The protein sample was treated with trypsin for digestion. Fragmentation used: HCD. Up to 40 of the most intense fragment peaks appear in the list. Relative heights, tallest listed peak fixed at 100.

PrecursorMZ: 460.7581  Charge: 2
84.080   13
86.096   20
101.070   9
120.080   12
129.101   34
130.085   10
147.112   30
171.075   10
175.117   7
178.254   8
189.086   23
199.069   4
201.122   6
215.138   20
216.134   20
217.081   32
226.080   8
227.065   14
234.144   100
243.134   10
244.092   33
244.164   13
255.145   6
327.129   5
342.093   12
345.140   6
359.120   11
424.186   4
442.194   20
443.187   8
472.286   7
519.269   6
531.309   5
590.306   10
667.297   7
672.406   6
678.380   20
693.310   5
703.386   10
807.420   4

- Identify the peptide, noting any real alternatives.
  1) LEFVSTPK | 99%

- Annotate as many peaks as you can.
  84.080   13 [immonium K-NH3]
86.096   20 [immonium L/I]
101.070   9 [unassigned]
120.080   12 [immonium F]
129.101   34 [y1-H2O]
130.085   10 [y1-NH3]
147.112   30 [y1]
171.075   10 [unassigned]
175.117   7 [unassigned]
178.254   8 [unassigned]
189.086   23 [unassigned]
199.069   4 [unassigned]
201.122   6 [unassigned]
215.138   20 [a2]
216.134   20 [unassigned]
217.081   32 [unassigned]
226.080   8 [unassigned]
227.065   14 [unassigned]
234.144   100 [unassigned]
243.134   10 [b2]
244.092   33 [unassigned]
244.164   13 [y2]
255.145   6 [unassigned]
327.129   5 [unassigned]
342.093   12 [unassigned]
345.140   6 [unassigned]
359.120   11 [unassigned]
424.186   4 [unassigned]
442.194   20 [unassigned]
443.187   8 [unassigned]
472.286   7 [unassigned]
519.269   6 [unassigned]
531.309   5 [y5]
590.306   10 [unassigned]
667.297   7 [unassigned]
672.406   6 [unassigned]
678.380   20 [y6]
693.310   5 [unassigned]
703.386   10 [unassigned]
807.420   4 [y7]

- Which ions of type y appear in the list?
  y1, y2, y5, y6 and y7.

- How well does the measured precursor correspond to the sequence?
  The calculated m/z equals 460.7580; accordingly, the error equals +0.2 ppm.

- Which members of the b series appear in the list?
  b2.

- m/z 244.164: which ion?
  m/z 244.164 is due to y2, that is, the last 2 residues (PK), charge 1+.